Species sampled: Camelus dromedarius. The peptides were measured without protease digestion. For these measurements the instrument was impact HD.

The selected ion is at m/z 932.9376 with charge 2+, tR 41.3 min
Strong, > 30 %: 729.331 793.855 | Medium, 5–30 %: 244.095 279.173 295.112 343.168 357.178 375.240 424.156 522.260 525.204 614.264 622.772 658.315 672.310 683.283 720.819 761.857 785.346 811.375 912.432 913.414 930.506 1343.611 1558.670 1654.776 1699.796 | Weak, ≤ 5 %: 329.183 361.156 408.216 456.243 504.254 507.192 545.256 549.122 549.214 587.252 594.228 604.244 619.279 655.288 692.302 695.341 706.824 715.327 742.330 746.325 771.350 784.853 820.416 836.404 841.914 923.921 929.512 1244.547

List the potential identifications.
{"FM[Oxidation]ETSAKTSMNVNEIF": "99%"}

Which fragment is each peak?
244.095 internal-NE
279.173 y(2)
295.112 b(2)
343.168 internal-VNE
357.178 internal-NEI
408.216 y(3)
424.156 b(3)
456.243 internal-VNEI
504.254 y(4)-H2O
507.192 b(4)-H2O
522.260 y(4)
525.204 b(4)
594.228 b(5)-H2O
614.264 b(11)-NH3++
619.279 b(6)-CH4SO
622.772 b(11)++
655.288 a(6)
672.310 b(12)++
683.283 b(6)
720.819 b(13)-NH3++
729.331 b(13)++
784.853 b(14)-H2O++
785.346 b(14)-NH3++
793.855 b(14)++
811.375 b(7)
912.432 b(8)
923.921 p-H2O++
1244.547 b(11)
1343.611 b(12)
1699.796 b(15)

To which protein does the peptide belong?
Ras-related protein Rab-5A (Cadr_000000083, A0A5N4EKU8), residues 120 to 135.